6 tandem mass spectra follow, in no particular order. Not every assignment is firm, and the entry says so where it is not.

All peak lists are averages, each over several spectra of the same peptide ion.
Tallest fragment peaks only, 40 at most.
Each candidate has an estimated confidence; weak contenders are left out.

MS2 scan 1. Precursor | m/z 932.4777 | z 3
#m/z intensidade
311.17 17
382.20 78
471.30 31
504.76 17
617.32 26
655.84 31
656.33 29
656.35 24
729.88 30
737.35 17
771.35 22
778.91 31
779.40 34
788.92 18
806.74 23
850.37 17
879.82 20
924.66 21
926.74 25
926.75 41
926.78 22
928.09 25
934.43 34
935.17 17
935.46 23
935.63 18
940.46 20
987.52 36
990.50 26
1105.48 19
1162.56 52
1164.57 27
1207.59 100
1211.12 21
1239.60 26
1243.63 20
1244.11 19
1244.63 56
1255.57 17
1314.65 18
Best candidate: PAAAAPPTPAAAHSVFVYGSLMADEVVR
Probability correct: 90%
Bonds covered: 7 of 27
Fragment assignments: 311.17 (b4), 382.20 (b5), 617.32 (y5), 655.84 (b15^2), 656.33 (b15^2 iso1), 778.91 (b17^2), 779.40 (b17^2 iso1), 926.78 (precursor-NH3^3), 940.46 (y17^2), 987.52 (b12), 1207.59 (y23^2), 1239.60 (y11)

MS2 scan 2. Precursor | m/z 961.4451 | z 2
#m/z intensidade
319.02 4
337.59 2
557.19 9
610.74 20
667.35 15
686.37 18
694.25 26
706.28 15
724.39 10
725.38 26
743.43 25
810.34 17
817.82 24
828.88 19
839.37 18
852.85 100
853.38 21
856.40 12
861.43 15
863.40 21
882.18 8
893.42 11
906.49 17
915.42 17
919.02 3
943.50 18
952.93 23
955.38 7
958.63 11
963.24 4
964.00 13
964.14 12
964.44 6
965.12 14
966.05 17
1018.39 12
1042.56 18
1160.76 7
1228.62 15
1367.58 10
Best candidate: MHAC(cam)GHDAHTTMLLGAAK
Probability correct: 60%
Fragment assignments: 557.19 (b5), 686.37 (y7-NH3), 694.25 (b6), 852.85 (b16^2), 952.93 (precursor-NH3^2), 1042.56 (y10), 1228.62 (y12)

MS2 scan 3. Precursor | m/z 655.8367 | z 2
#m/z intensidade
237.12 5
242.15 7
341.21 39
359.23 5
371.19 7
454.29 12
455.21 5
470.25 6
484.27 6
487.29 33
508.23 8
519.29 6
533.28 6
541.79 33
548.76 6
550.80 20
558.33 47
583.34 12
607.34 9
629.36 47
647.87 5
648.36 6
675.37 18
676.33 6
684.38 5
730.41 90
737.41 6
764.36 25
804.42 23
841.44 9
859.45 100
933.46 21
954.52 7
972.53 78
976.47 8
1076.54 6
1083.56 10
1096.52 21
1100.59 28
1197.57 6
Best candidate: LTYEEGVQMLK
Probability correct: 90%
Bonds covered: 6 of 10
Fragment assignments: 519.29 (y4), 548.76 (y9^2), 675.37 (y6), 804.42 (y7), 933.46 (y8), 1096.52 (y9), 1197.57 (y10)

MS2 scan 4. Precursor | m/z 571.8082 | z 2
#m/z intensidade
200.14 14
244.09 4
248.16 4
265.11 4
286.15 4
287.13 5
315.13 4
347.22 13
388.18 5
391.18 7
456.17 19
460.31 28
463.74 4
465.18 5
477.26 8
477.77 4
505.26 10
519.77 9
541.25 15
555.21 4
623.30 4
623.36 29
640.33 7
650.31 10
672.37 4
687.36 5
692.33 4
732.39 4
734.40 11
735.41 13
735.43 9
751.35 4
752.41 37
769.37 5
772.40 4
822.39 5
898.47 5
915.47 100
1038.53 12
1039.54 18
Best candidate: NLYEYLVTK
Probability correct: 99%
Bonds covered: 6 of 8
Fragment assignments: 200.14 (a2), 248.16 (y2), 347.22 (y3), 391.18 (b3), 456.17 (internal-YEY), 460.31 (y4), 477.26 (internal-YLVT), 505.26 (internal-EYLV), 623.36 (y5), 734.40 (y6-H2O), 752.41 (y6), 915.47 (y7)

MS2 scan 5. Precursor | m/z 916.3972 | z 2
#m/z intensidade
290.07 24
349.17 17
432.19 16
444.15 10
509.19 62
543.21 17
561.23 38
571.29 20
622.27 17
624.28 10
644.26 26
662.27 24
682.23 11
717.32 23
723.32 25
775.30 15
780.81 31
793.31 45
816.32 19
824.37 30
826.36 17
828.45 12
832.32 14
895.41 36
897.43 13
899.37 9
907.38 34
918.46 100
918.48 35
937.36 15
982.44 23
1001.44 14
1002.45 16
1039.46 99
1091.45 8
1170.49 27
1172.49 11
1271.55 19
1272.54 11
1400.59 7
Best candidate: LSAC(cam)ETMGSATTIC(cam)SDK
Probability correct: 99%
Bonds covered: 13 of 16
Fragment assignments: 290.07 (internal-C(cam)E), 349.17 (y3), 432.19 (b4), 509.19 (y4), 543.21 (b5-H2O), 561.23 (b5), 622.27 (y5), 644.26 (b6-H2O), 662.27 (b6), 723.32 (y6), 775.30 (b7-H2O), 780.81 (y14^2), 793.31 (b7), 816.32 (y15^2), 824.37 (y7), 832.32 (b8-H2O), 895.41 (y8), 907.38 (precursor-H2O^2), 937.36 (b9), 982.44 (y9), 1039.46 (y10), 1170.49 (y11), 1271.55 (y12), 1272.54 (y12 iso1), 1400.59 (y13)

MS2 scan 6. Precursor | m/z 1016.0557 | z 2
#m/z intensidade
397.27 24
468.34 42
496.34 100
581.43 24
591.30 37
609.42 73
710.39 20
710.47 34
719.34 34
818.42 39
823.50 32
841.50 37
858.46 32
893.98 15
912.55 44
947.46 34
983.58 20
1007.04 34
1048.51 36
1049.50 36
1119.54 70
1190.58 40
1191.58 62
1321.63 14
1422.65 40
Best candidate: LLVGLITMAATEVQDDLTK
Probability correct: 99%
Bonds covered: 10 of 18
Fragment assignments: 468.34 (a5), 496.34 (b5), 581.43 (a6), 591.30 (y5), 609.42 (b6), 710.47 (b7), 719.34 (y6), 818.42 (y7), 823.50 (b8-H2O), 841.50 (b8), 893.98 (y17-H2O^2), 912.55 (b9), 947.46 (y8), 983.58 (b10), 1007.04 (precursor-H2O^2), 1048.51 (y9), 1049.50 (y9 iso1), 1119.54 (y10), 1190.58 (y11), 1321.63 (y12), 1422.65 (y13)

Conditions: Sample from Zea mays. Fragmentation technique: CID.